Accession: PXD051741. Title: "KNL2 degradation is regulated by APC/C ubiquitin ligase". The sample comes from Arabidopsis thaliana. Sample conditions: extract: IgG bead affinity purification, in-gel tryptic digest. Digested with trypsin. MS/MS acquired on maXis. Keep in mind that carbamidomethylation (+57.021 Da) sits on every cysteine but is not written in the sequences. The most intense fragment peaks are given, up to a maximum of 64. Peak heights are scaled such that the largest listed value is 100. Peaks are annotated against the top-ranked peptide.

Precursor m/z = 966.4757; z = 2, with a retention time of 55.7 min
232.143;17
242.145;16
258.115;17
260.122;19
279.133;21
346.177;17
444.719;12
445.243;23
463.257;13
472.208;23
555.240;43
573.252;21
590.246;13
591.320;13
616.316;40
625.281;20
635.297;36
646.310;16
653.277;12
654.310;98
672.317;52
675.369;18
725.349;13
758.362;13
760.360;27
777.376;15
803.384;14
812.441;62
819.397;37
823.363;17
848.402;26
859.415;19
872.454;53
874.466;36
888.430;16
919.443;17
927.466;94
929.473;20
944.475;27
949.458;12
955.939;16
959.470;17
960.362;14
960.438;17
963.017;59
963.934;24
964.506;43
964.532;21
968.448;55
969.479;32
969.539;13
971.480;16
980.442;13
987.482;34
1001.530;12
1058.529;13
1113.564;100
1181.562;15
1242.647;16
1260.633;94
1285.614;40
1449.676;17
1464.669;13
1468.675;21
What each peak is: 232.143 is y(2) +GR; 445.243 is y(4) +NV; 616.316 is y(6) +GN; 812.441 is y(8) +PV; 927.466 is y(9) +D; 1113.564 is y(11) +SV; 1260.633 is y(12) +F; 859.415 is y(16)++; 472.208 is b(4); 573.252 is b(5) +T; 672.317 is b(6) +V; 819.397 is b(7) +F; 1242.647 is y(12)-H2O; 555.240 is b(5)-H2O; 654.310 is b(6)-H2O; 987.482 is b(9)-H2O
Peptide call: DVQETVFSVDPVGNNVGR
P(correct): 99%
Modifications: none | Molecular formula: C82H130N24O30 | Explained intensity: 43% | Bond coverage: 10 of 17 | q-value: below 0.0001 | Measured neutral mass: 1930.937 Da | Order not shown by the fragments: D1-V2, Q3-E4, S8-V9, P11-V12, G13-N14, N15-V16, G17-R18